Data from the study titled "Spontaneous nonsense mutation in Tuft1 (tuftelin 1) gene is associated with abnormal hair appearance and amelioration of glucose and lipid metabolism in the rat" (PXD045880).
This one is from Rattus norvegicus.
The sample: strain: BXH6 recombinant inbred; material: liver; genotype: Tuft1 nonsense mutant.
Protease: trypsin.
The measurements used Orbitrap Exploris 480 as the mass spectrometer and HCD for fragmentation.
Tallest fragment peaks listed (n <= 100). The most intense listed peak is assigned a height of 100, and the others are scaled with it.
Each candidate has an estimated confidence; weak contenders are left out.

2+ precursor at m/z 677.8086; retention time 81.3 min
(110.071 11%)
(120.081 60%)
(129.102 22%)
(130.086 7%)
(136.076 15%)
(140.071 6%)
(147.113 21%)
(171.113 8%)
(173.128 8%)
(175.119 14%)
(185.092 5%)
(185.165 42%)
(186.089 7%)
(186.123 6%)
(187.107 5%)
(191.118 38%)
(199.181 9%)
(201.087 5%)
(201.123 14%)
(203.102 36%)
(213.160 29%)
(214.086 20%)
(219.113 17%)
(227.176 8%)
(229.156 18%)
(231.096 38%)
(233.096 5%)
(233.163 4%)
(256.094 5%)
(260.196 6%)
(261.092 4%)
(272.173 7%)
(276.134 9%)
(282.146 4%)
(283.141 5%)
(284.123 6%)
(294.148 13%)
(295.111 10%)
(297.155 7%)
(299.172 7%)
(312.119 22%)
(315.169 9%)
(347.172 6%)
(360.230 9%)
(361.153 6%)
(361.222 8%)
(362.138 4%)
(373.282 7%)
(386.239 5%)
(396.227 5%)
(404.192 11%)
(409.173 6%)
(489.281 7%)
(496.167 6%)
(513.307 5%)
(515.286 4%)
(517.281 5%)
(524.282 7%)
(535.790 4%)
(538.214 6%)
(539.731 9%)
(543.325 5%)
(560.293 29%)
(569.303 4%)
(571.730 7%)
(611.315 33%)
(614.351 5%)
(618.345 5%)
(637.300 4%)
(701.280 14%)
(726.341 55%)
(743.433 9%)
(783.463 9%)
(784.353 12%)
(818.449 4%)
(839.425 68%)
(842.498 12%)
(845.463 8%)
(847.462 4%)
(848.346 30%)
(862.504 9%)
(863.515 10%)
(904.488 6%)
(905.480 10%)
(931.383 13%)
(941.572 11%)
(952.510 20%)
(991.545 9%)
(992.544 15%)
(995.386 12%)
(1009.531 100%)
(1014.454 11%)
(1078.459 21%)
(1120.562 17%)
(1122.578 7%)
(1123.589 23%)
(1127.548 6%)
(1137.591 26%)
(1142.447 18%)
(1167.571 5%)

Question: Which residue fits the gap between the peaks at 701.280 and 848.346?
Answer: Gap 147.066: phenylalanine (F), residue mass 147.068.

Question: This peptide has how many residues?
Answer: The peptide has 10 residues.

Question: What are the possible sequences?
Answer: VLFM(+15.99)FYEDM(+15.99)K (confident)

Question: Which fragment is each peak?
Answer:
| m/z | ion |
|---|---|
| 147.11 | y1 |
| 294.15 | y2 |
| 409.17 | y3 |
| 538.21 | y4 |
| 701.28 | y5 |
| 848.35 | y6 |
| 995.39 | y7 |
| 1142.45 | y8 |
| 571.73 | y8 2+ |
| 213.16 | b2 |
| 360.23 | b3 |
| 129.10 | y1-H2O |
| 130.09 | y1-NH3 |
| 784.35 | y6-CH4SO |
| 931.38 | y7-CH4SO |
| 1078.46 | y8-CH4SO |
| 539.73 | y8-CH4SO 2+ |
| 185.17 | a2 |
| 120.08 | F immonium |
| 136.08 | Y immonium |
Further peaks fit a co-eluting peptide: TEMENEFVLIK/2 at m/z 676.85, with b2 231.10, y2 260.20, b3 362.14, y3 373.28, y7 862.50, y8 991.55, y9 1122.58